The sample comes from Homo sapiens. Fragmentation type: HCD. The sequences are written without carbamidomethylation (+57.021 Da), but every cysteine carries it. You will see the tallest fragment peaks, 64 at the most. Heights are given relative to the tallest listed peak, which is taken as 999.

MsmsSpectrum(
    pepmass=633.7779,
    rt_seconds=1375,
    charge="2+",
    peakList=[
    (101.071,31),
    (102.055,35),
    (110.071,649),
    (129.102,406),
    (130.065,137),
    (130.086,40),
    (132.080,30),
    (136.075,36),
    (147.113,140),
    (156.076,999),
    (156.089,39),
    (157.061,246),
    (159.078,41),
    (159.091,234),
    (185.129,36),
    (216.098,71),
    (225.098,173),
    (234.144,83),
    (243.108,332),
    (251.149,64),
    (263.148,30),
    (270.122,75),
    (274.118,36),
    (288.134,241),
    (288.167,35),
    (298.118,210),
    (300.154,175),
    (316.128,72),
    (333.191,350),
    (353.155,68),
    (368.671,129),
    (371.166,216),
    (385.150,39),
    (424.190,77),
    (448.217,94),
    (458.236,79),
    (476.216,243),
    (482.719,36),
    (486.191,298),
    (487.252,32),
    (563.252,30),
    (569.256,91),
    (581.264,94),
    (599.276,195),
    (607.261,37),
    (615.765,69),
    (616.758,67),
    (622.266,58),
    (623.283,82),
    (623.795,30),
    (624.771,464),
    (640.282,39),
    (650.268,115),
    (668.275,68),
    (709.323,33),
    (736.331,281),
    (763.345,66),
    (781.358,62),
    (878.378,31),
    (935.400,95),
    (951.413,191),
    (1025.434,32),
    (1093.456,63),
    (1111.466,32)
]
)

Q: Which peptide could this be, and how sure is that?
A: EWSQHIN(+0.98)GASH
Est. probability: 99%

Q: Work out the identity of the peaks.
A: 101.071 is imm. Q; 102.055 is a1; 110.071 is imm. H; 156.076 is y1; 159.091 is imm. W; 216.098 is int. SQ; 225.098 is y2-H2O; 243.108 is y2; 251.149 is int. HI; 274.118 is int. WS; 288.134 is a2; 298.118 is b2-H2O; 316.128 is b2; 353.155 is y4-H2O; 368.671 is y7(2+); 371.166 is y4; 385.150 is b3-H2O; 424.190 is y8-NH3(2+); 476.216 is y9(2+); 486.191 is y5; 569.256 is y10(2+); 581.264 is y6-H2O; 599.276 is y6; 624.771 is precursor-H2O(2+); 640.282 is a5; 650.268 is b5-H2O; 668.275 is b5; 736.331 is y7; 763.345 is b6-H2O; 781.358 is b6; 878.378 is b7-H2O; 935.400 is b8-H2O; 1093.456 is b10-H2O; 1111.466 is b10

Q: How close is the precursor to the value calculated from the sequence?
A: From the calculated m/z, 633.7785, an error of -1.0 ppm follows.

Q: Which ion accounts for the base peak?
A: Ion: y1. m/z: 156.076. Corresponds to the last residue (H), charge 1+.

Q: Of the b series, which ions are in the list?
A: b2, b5, b6 and b10.

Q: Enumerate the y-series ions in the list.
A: y1, y2, y4, y5, y6, y7, y9 and y10.